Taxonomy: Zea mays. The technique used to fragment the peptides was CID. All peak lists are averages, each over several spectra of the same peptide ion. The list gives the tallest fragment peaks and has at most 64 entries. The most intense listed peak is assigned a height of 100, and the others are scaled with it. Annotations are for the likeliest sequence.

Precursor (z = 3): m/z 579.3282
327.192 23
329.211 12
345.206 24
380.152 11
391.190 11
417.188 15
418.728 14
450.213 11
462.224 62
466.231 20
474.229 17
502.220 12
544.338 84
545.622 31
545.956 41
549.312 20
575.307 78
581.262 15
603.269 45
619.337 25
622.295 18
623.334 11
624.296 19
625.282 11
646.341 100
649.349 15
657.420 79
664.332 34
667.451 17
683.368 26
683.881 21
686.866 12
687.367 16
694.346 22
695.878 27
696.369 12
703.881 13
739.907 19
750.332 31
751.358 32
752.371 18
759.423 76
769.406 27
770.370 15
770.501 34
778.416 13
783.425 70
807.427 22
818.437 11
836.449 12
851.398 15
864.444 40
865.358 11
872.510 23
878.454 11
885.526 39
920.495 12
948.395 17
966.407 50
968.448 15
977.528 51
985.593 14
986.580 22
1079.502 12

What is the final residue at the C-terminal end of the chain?
That is arginine (R).

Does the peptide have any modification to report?
Negative.

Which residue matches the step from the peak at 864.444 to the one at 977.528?
For a gap of 113.084, the match is leucine or isoleucine (L/I), with residue mass 113.084.

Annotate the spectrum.
391.190 (y3 +ESR), 462.224 (y4 +A), 575.307 (y5 +L), 646.341 (y6 +A), 759.423 (y7 +L), 872.510 (y8 +L), 985.593 (y9 +I), 619.337 (y11^2+ +HD), 683.368 (y13^2+ +AG), 739.907 (y14^2+ +L), 783.425 (y15^2+ +S), 751.358 (b8), 864.444 (b9 +I), 977.528 (b10 +L), 836.449 (a9), 683.881 (y13^2+ 13C), 752.371 (b8 13C)

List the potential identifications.
AVSLAGHDILLALAESR (high, 99%)

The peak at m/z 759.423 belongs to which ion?
For m/z 759.423, the assignment is y7: the last 7 residues (LALAESR), charge 1+.

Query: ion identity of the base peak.
Peak m/z 646.341 -> y6: the last 6 residues (ALAESR), charge 1+.